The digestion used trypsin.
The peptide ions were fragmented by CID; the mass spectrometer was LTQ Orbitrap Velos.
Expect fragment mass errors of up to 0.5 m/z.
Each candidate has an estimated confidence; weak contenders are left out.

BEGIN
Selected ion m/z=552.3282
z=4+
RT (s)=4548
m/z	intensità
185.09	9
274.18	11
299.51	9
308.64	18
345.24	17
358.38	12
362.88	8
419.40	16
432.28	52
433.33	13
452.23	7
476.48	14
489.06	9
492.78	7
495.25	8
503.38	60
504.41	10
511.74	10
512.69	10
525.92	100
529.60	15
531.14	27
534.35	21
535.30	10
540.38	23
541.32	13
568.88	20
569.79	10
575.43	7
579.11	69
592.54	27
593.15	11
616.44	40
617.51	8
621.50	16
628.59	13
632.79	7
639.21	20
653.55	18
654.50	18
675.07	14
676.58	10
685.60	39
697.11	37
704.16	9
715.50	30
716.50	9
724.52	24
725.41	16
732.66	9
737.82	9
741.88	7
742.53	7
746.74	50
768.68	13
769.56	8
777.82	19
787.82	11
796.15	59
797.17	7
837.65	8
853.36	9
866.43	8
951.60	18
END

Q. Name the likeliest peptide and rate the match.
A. ALGAQVIALNVVNEVVIASAVR
Confidence in the match: confident, 99%

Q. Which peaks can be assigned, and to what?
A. 525.92 b11 2+, 579.11 y11 2+, 503.38 y5, 796.15 b16 2+, 432.28 y4, 746.74 b15 2+, 616.44 y6, 685.60 y13 2+, 697.11 b14 2+, 715.50 y7, 724.52 b8, 540.38 b6, 777.82 y15 2+, 951.60 b10, 653.55 b7, 345.24 y3, 529.60 y10 2+, 628.59 y12 2+, 433.33 y4 isotope, 358.38 y7 2+, 274.18 y2, 504.41 y5 isotope, 716.50 y7 isotope, 185.09 b2, 837.65 b9, 617.51 y6 isotope, 575.43 b12 2+, 741.88 y14 2+

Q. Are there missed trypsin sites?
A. There are none.